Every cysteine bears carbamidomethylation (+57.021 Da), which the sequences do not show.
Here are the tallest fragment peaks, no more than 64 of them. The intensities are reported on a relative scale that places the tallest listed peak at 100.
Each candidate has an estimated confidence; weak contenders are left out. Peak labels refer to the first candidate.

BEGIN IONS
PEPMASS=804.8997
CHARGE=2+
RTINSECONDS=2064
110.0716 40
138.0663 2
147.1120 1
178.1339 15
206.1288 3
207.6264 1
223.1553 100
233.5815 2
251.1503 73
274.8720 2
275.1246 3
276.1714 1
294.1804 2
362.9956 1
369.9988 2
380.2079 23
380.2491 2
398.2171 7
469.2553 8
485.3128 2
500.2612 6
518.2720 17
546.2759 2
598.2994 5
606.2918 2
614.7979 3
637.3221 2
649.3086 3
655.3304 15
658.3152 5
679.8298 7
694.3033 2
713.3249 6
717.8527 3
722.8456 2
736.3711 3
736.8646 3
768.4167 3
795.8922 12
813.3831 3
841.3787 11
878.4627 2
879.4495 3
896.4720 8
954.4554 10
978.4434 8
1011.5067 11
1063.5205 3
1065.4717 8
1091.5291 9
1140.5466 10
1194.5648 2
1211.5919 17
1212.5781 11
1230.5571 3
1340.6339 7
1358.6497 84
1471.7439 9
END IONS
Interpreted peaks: 147.1120 -> y1 +K; 294.1804 -> y2 +F; 518.2720 -> y4 +HS; 655.3304 -> y5 +H; 768.4167 -> y6 +L; 896.4720 -> y7 +Q; 1011.5067 -> y8 +D; 1140.5466 -> y9 +E; 1211.5919 -> y10 +A; 606.2918 -> y10^2+; 1358.6497 -> y11 +F; 679.8298 -> y11^2+; 1471.7439 -> y12 +I; 736.3711 -> y12^2+; 251.1503 -> b2 +HI; 398.2171 -> b3 +F; 469.2553 -> b4 +A; 598.2994 -> b5 +E; 713.3249 -> b6 +D; 841.3787 -> b7 +Q; 954.4554 -> b8 +L; 1091.5291 -> b9 +H; 546.2759 -> b9^2+; 614.7979 -> b10^2+ +H; 658.3152 -> b11^2+ +S; 276.1714 -> y2-H2O; 500.2612 -> y4-H2O; 637.3221 -> y5-H2O; 878.4627 -> y7-H2O; 879.4495 -> y7-NH3; 1194.5648 -> y10-NH3; 1340.6339 -> y11-H2O; 380.2079 -> b3-H2O; 649.3086 -> b11-H2O^2+; 722.8456 -> b12-H2O^2+; 223.1553 -> a2; 795.8922 -> precursor-H2O^2+; 275.1246 -> internal HH; 110.0716 -> immonium H
Likeliest peptide: HIFAEDQLHHSFK (high, 99%)
Modifications: none | Calculated mass: 1607.7845 Da | Precursor error: +0.2 ppm | Matched intensity: 88% | Observed mass: 1607.785 Da | Residues whose order the peaks leave open: none

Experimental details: Material from Homo sapiens was analysed. The technique used to fragment the peptides was HCD.